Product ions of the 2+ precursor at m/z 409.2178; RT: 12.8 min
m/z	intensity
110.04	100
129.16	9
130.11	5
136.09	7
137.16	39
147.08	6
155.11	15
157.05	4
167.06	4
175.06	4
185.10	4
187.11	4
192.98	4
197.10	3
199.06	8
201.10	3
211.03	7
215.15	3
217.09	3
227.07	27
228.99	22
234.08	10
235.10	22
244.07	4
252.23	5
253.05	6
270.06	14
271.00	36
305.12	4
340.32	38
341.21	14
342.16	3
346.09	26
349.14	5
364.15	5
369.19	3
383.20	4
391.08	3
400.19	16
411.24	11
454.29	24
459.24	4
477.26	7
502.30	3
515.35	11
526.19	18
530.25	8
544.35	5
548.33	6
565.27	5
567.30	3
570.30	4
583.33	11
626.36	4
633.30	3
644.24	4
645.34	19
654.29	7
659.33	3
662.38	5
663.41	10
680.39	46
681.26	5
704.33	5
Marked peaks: y1 = 155.11 | y2 = 270.06 | y3 = 341.21 | y4 = 454.29 | y5 = 583.33 | y6 = 680.39 | b2 = 235.10 | b3 = 364.15 | b4 = 477.26 | b5 = 548.33 | b6 = 663.41 | y1-H2O = 137.16 | y2-H2O = 252.23 | y5-H2O = 565.27 | y6-H2O = 662.38 | b2-H2O = 217.09 | b3-H2O = 346.09 | b4-H2O = 459.24 | b5-H2O = 530.25 | b6-H2O = 645.34 | precursor-H2O++ = 400.19 | y6 M+1 = 681.26
Possible sequences:
1. HPELADK[Label:13C(6)15N(2)]	99%
Elemental formula: C29[13C]6H56N8[15N]2O12
Matched intensity: 42%
Bond coverage: 6 of 6
Observed mass: 816.421 Da
Residues whose order the peaks leave open: none

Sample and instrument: Sample: Homo sapiens. Conditions of this sample: strain: HEK293 Flp-In T-REx; material: whole cell lysate; medium: SILAC DMEM high glucose with 10% dialyzed FBS; time: 72 h after siRNA transfection; silac mix: TRABD siRNA versus non-targeting siRNA. The protease here was trypsin. Acquisition: HCD on Orbitrap Ascend. Fragment masses are of low resolution, good to about 0.5 m/z.